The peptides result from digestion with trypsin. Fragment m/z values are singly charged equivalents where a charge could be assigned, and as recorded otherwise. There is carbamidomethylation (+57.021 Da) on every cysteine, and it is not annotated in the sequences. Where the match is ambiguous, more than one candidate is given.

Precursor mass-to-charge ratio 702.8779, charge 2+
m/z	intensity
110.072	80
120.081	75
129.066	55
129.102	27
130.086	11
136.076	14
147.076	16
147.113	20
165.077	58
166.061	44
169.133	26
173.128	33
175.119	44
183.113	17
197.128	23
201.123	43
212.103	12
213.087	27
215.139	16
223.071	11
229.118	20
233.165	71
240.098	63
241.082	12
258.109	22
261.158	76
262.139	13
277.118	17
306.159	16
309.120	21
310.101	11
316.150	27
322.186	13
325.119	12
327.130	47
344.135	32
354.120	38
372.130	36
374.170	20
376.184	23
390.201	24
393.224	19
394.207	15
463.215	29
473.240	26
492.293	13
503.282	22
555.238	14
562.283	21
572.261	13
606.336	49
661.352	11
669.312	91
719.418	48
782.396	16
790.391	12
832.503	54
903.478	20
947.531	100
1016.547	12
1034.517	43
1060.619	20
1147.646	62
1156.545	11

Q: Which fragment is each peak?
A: y1 +R = 175.119 | y2 +F = 322.186 | y3 +A = 393.224 | y4 +V = 492.293 | y5 +N = 606.336 | y6 +I = 719.418 | y7 +L = 832.503 | y8 +D = 947.531 | y9 +I = 1060.619 | y10 +S = 1147.646 | b2 +EQ = 258.109 | b2-H2O = 240.098 | b2-NH3 = 241.082 | b3-H2O = 327.130 | b5-H2O = 555.238 | b6-NH3 = 669.312 | b7-NH3 = 782.396 | int SID = 316.150 | F immonium = 120.081

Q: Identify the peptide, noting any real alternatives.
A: EQSIDLINVAFR
Est. probability: 0.99

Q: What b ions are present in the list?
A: b2.

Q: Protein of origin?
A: SFRICE_000320 (SFRICE_000320, A0A2H1VJF1, Spodoptera frugiperda), residues 325 to 336.

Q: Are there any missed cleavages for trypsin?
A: None.